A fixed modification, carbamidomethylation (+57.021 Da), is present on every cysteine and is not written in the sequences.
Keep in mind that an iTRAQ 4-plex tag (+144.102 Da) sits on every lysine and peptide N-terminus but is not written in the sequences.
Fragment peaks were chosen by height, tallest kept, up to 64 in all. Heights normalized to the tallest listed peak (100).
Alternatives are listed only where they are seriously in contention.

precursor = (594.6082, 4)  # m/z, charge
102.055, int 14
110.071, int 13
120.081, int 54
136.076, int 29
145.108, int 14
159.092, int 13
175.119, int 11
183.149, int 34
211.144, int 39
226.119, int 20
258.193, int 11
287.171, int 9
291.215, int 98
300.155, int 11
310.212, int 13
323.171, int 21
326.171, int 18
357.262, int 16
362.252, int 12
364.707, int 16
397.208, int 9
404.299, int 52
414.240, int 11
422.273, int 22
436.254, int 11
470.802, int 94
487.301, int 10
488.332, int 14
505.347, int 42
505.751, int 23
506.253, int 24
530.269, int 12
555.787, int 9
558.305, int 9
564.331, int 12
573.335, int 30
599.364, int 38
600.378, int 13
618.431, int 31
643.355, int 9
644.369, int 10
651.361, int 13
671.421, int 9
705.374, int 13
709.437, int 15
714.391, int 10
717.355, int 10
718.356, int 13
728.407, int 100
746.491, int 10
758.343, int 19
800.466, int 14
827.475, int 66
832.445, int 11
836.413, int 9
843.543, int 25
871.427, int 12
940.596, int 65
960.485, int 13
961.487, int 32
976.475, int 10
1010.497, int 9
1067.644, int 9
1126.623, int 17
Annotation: 291.215 is y1 +K; 404.299 is y2 +I; 505.347 is y3 +T; 618.431 is y4 +L; 746.491 is y5 +Q; 843.543 is y6 +P; 422.273 is y6(2+); 940.596 is y7 +P; 470.802 is y7(2+); 258.193 is b1 +L; 357.262 is b2 +V; 599.364 is b4 +NQ; 728.407 is b5 +E; 827.475 is b6 +V; 1126.623 is b9 +LAD; 709.437 is y12-18(2+); 183.149 is int. PL-28; 211.144 is int. PL; 226.119 is int. PQ; 300.155 is int. LAD; 310.212 is int. PLV; 323.171 is int. PPQ; 326.171 is int. DPL; 397.208 is int. LADP; 436.254 is int. PPQL; 102.055 is E immonium; 145.108 is intact tag
Sequence: LVNQEVLADPLVPPQLTIK
Conf.: almost certain, 99%
Modified residues: only the fixed ones | Theoretical neutral mass: 2374.4079 Da | Matched intensity: 62% | Cleavages seen: 13 of 18 | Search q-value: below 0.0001 | Order not shown by the fragments: N3-Q4, L7-D9, P10-V12

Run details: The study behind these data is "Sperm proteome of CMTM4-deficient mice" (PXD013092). Taxon: Mus musculus. The sample: material: sperm; itraq mix: Cmtm4 knockout and wild type. Protease used: trypsin. Note that the instrument was Q Exactive.